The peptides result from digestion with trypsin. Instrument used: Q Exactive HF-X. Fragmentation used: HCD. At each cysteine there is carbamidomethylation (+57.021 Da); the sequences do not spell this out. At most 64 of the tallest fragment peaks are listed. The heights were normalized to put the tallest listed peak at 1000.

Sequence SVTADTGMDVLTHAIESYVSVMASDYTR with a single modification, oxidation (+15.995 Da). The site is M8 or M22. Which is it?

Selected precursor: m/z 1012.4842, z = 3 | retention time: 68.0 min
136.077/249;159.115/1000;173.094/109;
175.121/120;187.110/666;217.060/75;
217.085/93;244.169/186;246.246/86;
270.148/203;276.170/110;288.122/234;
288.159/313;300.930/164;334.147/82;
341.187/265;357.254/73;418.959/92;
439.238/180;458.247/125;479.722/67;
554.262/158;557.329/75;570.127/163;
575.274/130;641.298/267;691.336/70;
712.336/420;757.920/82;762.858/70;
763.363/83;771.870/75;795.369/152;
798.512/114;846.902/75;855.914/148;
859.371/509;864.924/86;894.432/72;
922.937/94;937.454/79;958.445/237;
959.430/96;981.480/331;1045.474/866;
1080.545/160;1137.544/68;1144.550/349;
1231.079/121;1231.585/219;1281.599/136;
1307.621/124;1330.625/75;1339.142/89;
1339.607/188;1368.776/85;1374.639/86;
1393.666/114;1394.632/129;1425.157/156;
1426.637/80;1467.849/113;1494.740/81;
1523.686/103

The modification is on M22: SVTADTGMDVLTHAIESYVSVM[Oxidation]ASDYTR. What is seen for y7 at 859.371, y9 at 1045.474 and y10 at 1144.550 fits M22 and does not fit M8.

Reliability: 0.99
Peak identities:
136.077: imm(Y)
159.115: a2
173.094: internal-TA
175.121: y1
187.110: b2
217.085: internal-DT
270.148: b3-H2O
276.170: y2
288.122: internal-TAD
288.159: b3
334.147: internal-SVM[Oxidation]
341.187: b4-H2O
439.238: y3
479.722: y8(2+)
554.262: y4
575.274: b6
641.298: y5
691.336: b14-H2O(2+)
712.336: y6
795.369: y7-CH4SO
855.914: b17-H2O(2+)
859.371: y7
864.924: b17(2+)
922.937: y16(2+)
937.454: b18-H2O(2+)
958.445: y8
959.430: b10-H2O
981.480: y9-CH4SO
1045.474: y9
1080.545: y10-CH4SO
1144.550: y10
1231.079: y22(2+)
1231.585: y22(2+) iso1
1281.599: y23(2+)
1307.621: y11
1330.625: y24-NH3(2+)
1339.142: y24(2+)
1374.639: y25(2+)
1394.632: y12
1425.157: y26(2+)
1494.740: b15-H2O
1523.686: y13